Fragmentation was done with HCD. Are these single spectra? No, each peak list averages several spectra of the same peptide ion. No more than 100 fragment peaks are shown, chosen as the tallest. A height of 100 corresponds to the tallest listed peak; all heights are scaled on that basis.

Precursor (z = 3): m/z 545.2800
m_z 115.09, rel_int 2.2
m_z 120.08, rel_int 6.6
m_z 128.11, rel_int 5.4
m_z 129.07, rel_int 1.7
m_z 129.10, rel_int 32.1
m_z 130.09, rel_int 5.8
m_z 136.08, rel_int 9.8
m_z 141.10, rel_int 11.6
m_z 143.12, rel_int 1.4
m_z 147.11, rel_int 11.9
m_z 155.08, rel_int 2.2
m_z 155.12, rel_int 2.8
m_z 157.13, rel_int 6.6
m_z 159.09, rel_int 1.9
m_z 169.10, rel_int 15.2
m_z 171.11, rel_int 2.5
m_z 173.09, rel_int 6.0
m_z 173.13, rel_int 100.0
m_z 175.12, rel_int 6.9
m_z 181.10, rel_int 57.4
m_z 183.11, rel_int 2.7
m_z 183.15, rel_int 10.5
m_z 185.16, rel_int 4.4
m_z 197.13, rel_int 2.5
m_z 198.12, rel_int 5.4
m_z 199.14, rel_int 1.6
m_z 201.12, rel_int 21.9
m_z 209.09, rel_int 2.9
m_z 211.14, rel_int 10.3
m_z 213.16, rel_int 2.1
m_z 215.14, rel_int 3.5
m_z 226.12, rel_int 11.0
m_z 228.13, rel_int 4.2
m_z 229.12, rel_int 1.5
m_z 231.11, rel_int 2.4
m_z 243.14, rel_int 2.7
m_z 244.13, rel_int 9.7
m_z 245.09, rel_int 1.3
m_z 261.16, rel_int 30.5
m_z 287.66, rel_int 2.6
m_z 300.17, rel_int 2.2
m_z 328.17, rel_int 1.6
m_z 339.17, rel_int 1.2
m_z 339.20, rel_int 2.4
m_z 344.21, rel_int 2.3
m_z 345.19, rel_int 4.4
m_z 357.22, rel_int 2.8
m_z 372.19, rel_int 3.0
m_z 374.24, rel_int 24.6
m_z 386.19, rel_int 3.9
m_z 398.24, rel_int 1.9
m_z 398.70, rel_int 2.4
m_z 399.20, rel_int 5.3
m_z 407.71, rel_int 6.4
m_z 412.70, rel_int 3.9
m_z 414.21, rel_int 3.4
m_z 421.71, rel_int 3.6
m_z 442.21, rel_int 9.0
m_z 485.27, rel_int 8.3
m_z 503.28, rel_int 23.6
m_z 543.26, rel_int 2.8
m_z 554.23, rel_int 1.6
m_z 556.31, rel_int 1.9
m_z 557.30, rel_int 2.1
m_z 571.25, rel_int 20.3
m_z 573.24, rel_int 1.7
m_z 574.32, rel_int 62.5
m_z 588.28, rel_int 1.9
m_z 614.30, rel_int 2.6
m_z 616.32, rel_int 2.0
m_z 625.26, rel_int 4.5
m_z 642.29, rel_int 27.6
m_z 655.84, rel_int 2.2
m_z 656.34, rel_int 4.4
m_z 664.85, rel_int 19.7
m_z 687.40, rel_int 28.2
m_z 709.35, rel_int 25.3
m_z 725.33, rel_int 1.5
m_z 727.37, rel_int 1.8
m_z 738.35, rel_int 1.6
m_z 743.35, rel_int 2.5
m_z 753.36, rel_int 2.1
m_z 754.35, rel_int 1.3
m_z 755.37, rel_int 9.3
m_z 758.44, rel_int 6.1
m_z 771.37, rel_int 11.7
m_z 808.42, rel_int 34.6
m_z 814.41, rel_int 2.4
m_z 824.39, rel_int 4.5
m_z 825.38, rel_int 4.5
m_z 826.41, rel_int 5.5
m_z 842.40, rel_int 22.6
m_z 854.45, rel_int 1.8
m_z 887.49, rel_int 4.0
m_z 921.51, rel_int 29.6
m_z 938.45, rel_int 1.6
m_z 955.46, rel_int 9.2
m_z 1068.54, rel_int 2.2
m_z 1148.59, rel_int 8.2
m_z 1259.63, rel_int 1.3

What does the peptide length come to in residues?
Its length is 14 residues.

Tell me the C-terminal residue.
The residue is lysine (K).

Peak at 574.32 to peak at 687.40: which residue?
The two peaks differ by 113.08; this matches leucine or isoleucine (L/I), residue mass 113.08.

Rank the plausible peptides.
  TVPM[+57.0215]FNEALAELNK (98%)

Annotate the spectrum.
immonium F (120.08), y_1-H2O (129.10), y_1-NH3 (130.09), y_1 (147.11), a_2 (173.13), b_2-H2O (183.11), int. VP (197.13), b_2 (201.12), int. LN (228.13), y_2-H2O (243.14), y_2-NH3 (244.13), y_2 (261.16), y_5++ (287.66), y_6++ (344.21), y_3-NH3 (357.22), y_3 (374.24), y_4-H2O (485.27), y_4 (503.28), y_5-H2O (556.31), y_5-NH3 (557.30), y_5 (574.32), y_6 (687.40), y_7 (758.44), y_8 (887.49), y_10 (1148.59)

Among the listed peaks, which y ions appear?
y1, y2, y3, y4, y5, y6, y7, y8 and y10.

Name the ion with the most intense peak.
The ion at m/z 173.13 is a_2, corresponding to the first 2 residues (TV), charge 1+, minus CO.

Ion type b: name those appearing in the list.
b2.

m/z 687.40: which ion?
That peak, m/z 687.40, is y_6: the last 6 residues (LAELNK), charge 1+.